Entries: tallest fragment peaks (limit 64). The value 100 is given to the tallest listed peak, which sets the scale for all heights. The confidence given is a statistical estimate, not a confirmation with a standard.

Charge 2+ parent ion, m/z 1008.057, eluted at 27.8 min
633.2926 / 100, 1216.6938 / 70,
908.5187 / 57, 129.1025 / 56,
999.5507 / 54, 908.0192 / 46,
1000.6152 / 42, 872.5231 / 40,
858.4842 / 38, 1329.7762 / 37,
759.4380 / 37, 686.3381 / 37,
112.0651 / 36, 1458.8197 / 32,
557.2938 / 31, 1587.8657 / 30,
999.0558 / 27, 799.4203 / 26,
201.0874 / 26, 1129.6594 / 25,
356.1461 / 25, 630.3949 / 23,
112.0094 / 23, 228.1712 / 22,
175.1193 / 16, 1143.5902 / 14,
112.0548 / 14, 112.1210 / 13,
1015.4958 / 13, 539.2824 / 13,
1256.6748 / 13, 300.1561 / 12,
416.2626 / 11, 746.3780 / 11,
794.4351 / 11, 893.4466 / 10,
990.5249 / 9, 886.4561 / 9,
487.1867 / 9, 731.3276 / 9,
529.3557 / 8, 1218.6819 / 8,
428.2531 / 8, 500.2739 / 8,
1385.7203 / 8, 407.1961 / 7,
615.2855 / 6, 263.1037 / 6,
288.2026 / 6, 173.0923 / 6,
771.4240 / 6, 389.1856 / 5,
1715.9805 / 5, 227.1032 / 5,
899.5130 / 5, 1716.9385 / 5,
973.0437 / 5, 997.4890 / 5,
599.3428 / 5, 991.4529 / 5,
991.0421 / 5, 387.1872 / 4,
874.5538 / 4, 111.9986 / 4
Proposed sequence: AEVKEELSEKIETLQLR - high
Modifications: none
Chemical formula: C87H151N23O31
Intensity explained: 68%
Bond coverage: 14 of 16
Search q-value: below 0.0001
Taxon: Methanococcus maripaludis
Residues whose order the peaks leave open: A1-E2, T13-L14
Identified fragments:
y1 175.1193
y2 288.2026
y3 416.2626
y5 630.3949
y6 759.4380
y7 872.5231
y8 1000.6152
y9 1129.6594
y10 1216.6938
y11 1329.7762
y12 1458.8197
y13 1587.8657
y13 2+ 794.4351
y14 2+ 858.4842
y15 2+ 908.0192
b2 201.0874
b3 300.1561
b4 428.2531
b5 557.2938
b6 686.3381
b7 799.4203
b8 886.4561
b9 1015.4958
b10 1143.5902
b11 1256.6748
b12 1385.7203
b5-H2O 539.2824
b9-H2O 997.4890
a2 173.0923
a7 771.4240
precursor-H2O 2+ 999.0558
precursor-NH3 2+ 999.5507
internal VK 228.1712
internal KEE 387.1872
internal KEEL 500.2739
y15 2+ M+1 908.5187

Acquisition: Species listed for the study: Nitratidesulfovibrio vulgaris str. Hildenborough and Methanococcus maripaludis S2. Sample details: treatment: monoculture; material: whole cells; medium: CCMA medium, anaerobic, 37 °C; time: stationary phase. The protein sample was treated with trypsin for digestion. The peptide ions were fragmented by HCD; the mass spectrometer was Orbitrap Exploris 480.